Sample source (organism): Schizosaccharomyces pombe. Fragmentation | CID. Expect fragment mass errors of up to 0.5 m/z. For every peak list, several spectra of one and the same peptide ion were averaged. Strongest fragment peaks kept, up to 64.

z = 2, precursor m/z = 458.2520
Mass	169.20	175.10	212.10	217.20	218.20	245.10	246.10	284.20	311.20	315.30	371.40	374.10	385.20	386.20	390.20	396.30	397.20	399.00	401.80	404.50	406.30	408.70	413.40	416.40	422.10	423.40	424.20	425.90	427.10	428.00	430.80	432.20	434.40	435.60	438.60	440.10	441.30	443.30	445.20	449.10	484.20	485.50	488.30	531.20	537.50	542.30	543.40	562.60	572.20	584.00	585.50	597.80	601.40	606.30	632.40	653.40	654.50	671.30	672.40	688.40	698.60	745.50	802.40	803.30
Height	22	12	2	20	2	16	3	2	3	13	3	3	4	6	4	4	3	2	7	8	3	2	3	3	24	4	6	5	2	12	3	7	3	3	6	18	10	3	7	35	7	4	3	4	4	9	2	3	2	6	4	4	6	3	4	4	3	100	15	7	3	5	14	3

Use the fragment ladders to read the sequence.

The precursor sits at m/z 458.2520 with charge 2+, so the neutral mass is 914.489 Da.

Here is the y series, read from the C-terminus and starting from water plus a proton (19.018):
y ion 315.30: +296.28 = a gap, left open
y ion 542.30: +227.00 = a gap that fits A + R, or K/Q + V, or L/I + N (order open)
y ion 671.30: +129.00 = E
y ion 802.40: +131.10 = M
End of the y ladder to MH+: 113.10 = L/I

b ladder (N-terminus first), start = proton (1.007):
b2 245.10: +244.09 = a gap that fits D + E, or F + P, or L/I + M, or M(+15.99) + P (order open)
b3 374.10: +129.00 = E
b4 488.30: +114.20 = N
b5 601.40: +113.10 = L/I
From the end of the b ladder to the whole peptide (MH+, less water): 296.09 = a gap, left open

Partial sequence: LMENL[296.28]. L stands for leucine or isoleucine, which have the same mass.

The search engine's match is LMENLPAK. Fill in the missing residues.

Gap 296.28 -> PAK (296.185)
Its calculated mass is 914.490 Da, and the precursor gives 914.489.

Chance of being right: 99%
Peaks accounted for: a2 = 217.20, b2 = 245.10, y3 = 315.30, b3 = 374.10, precursor-18^2 = 449.10, b4 = 488.30, y5 = 542.30, y5+i = 543.40, b5 = 601.40, y6-18 = 653.40, y6 = 671.30, y6+i = 672.40, y7 = 802.40, y7+i = 803.30